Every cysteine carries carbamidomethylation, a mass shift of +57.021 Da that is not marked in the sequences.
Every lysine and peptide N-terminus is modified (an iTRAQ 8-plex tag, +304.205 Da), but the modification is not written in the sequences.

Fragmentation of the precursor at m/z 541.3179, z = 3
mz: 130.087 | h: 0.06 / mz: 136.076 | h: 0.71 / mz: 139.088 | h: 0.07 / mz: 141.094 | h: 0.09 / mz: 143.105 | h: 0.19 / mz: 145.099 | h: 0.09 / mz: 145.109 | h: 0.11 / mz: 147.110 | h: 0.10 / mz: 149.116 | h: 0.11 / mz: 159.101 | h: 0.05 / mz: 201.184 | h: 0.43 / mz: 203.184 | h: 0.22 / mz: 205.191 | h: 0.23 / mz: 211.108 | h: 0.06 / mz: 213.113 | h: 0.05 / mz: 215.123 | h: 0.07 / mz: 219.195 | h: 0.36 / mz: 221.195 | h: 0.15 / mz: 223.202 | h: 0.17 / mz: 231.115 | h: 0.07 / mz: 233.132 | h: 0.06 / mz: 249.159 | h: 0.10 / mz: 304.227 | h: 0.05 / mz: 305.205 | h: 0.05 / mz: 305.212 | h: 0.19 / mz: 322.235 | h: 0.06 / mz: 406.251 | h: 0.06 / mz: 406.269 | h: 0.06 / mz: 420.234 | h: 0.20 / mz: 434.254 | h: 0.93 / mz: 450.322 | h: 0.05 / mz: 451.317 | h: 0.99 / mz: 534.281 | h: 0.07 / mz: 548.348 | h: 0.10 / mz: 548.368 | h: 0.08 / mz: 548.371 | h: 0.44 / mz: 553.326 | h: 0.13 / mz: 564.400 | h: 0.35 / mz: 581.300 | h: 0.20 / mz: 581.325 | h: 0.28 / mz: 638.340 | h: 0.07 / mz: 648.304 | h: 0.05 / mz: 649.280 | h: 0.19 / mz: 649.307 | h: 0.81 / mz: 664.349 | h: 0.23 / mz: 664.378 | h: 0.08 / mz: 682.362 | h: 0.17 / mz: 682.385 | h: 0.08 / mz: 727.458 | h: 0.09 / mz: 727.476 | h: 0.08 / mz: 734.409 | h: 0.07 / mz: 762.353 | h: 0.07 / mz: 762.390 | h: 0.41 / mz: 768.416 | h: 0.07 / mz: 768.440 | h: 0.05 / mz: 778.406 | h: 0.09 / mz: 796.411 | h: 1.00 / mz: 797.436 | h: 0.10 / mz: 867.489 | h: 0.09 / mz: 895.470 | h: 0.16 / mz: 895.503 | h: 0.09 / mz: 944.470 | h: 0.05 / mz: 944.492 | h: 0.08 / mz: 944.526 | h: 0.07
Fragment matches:
y1 +K	451.32
y2 +I	564.40
y3 +Y	727.46
b1 +E	434.25
b2 +F	581.33
b3 +T	682.36
b4 +N	796.41
b5 +V	895.47
b3-H2O	664.35
b4-H2O	778.41
a2	553.33
a4	768.42
a5	867.49
imm(Y)	136.08
intact tag	305.21
Rank 1: EFTNVYIK [99%]
Theoretical neutral mass: 1620.9337 Da
Bonds covered: 7 of 7
Measured neutral mass: 1620.932 Da
Stretches of unproven order: none

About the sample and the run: The sample under study is from Felis catus. The proteins were cleaved with trypsin. The peptides were measured on TripleTOF 5600.